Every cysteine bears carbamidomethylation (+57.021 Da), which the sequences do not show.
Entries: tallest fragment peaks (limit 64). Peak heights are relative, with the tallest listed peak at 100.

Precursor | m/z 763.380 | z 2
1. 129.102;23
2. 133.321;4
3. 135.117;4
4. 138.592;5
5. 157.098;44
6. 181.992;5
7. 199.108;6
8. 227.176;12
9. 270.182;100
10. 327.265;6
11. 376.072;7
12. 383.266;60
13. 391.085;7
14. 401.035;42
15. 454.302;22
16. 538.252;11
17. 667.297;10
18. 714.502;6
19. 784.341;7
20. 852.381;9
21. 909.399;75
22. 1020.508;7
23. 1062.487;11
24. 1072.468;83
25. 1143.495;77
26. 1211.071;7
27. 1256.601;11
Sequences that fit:
- [Carbamyl]-LLLAYGGQEFEDK (confidence 90%)
PTMs: carbamylation on the N-terminus | Formula: C69H104N16O23 | Theoretical neutral mass: 1524.7460 Da | Share of listed intensity explained: 81% | Protein match: glutathione transferase (LOC113497263, A0A7E5VWQ0) | Position in protein: 20-32 | Neutral mass: 1524.745 Da
Marked peaks:
129.102 → a1
157.098 → b1
227.176 → internal LL
270.182 → b2
383.266 → b3
454.302 → b4
538.252 → y4
667.297 → y5
852.381 → y7
909.399 → y8
1072.468 → y9
1143.495 → y10
1256.601 → y11

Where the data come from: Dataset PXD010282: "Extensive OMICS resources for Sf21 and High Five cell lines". Organisms in this study: Spodoptera frugiperda and Trichoplusia ni. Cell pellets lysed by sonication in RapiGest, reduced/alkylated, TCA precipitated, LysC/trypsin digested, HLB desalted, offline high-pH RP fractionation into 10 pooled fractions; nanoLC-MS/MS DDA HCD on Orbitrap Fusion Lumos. Sample details: strain: High Five; material: cells; extract: tryptic peptides, high pH reversed-phase prefractionated; method: MaxQuant Andromeda peak list, HCD FTMS. Protein digestion was performed with trypsin. Where isotope peaks gave a fragment's charge, it was converted to its singly charged m/z.